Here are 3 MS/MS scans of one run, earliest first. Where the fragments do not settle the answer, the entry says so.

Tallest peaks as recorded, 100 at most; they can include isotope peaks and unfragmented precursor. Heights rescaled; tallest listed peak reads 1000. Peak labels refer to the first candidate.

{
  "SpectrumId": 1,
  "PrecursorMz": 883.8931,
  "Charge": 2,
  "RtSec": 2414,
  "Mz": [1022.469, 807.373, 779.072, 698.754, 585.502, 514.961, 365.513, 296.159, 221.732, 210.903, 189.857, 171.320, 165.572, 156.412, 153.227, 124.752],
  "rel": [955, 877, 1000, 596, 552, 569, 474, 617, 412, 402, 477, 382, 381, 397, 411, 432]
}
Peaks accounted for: 807.37 y7, 1022.47 y9 +TN, 296.16 b3 +[-17.0265]-QAI
Hits:
#1 [-17.0265]-QAISTC[+57.0215]TTNGTNC[+57.0215]VTR (prob. 60%)

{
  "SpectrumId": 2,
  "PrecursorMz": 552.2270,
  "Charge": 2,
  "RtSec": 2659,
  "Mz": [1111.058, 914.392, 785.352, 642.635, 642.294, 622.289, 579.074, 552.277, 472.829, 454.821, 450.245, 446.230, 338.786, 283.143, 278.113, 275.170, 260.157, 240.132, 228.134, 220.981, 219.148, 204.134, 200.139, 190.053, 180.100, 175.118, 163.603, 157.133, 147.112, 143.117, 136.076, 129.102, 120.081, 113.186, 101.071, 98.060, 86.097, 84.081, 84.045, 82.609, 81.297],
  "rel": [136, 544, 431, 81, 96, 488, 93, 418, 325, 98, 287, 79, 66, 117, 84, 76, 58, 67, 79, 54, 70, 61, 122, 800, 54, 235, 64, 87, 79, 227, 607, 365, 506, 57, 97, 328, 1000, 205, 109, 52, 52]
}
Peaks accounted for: 175.12 y1 +R, 450.25 y3 +FQ, 283.14 y4++ +D, 622.29 y5 +G, 785.35 y6 +Y, 914.39 y7 +E, 190.05 b1 +[+42.0106]-M[+15.9949], 84.05 immonium E-H2O, 101.07 immonium Q, 120.08 immonium F, 136.08 immonium Y
Hits:
#1 [+42.0106]-M[+15.9949]EYGDFQR (prob. 99%)

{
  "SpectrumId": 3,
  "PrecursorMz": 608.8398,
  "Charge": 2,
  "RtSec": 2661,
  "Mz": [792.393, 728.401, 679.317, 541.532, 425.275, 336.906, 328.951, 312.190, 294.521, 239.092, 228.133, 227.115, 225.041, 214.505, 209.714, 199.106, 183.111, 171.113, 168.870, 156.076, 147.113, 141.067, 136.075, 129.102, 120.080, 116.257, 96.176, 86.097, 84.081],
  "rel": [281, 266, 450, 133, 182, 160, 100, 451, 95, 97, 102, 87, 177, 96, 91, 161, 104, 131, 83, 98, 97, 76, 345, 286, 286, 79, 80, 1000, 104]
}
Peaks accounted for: 679.32 y7, 792.39 y8 +L, 199.11 b2 +TP, 312.19 b3 +I, 425.28 b4 +L, 728.40 y8-CH4SO, 171.11 a2, 86.10 immonium L/I
Hits:
#1 TPILLGATAGM[+15.9949]R (prob. 90%)

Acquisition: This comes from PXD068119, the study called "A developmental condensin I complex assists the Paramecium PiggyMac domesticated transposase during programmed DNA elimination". The sample comes from Paramecium tetraurelia. The enzyme used for digestion was trypsin. Instrument: timsTOF Pro 2.